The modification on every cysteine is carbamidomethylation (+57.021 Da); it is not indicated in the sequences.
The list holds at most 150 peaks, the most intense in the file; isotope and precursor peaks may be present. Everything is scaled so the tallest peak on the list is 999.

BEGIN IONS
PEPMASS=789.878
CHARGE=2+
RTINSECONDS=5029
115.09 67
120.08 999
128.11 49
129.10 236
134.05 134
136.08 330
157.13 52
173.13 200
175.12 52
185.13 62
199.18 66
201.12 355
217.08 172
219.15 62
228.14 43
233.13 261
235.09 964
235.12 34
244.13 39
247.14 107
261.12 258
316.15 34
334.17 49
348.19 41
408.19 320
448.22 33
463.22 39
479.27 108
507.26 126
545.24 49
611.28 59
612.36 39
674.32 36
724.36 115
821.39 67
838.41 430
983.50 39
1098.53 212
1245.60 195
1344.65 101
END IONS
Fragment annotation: Imm-F (120.08) | y1 (134.05) | Imm-Y (136.08) | internal-VT-CO (173.13) | internal-VT (201.12) | y2-H2O (217.08) | internal-FV-CO (219.15) | internal-IN (228.14) | internal-PY-CO (233.13) | y2 (235.09) | internal-DK (244.13) | internal-FV (247.14) | internal-PY (261.12) | y3-H2O (316.15) | internal-FVT (348.19) | internal-PYF (408.19) | b4 (448.22) | y4-H2O (463.22) | internal-PYFV (507.26) | b5 (611.28) | b6 (724.36) | b7-NH3 (821.39) | b7 (838.41) | b9 (1098.53) | b10 (1245.60) | b11 (1344.65)
Best hit: FDKGYINPYFVTD (0.50) or FDKGYLNPYFVTD (0.50)

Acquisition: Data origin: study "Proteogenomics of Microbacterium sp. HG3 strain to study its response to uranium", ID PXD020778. The biological source of the sample is Microbacterium sp. The sample: strain: HG3. The peptides result from digestion with trypsin. Note that the instrument was Q Exactive HF.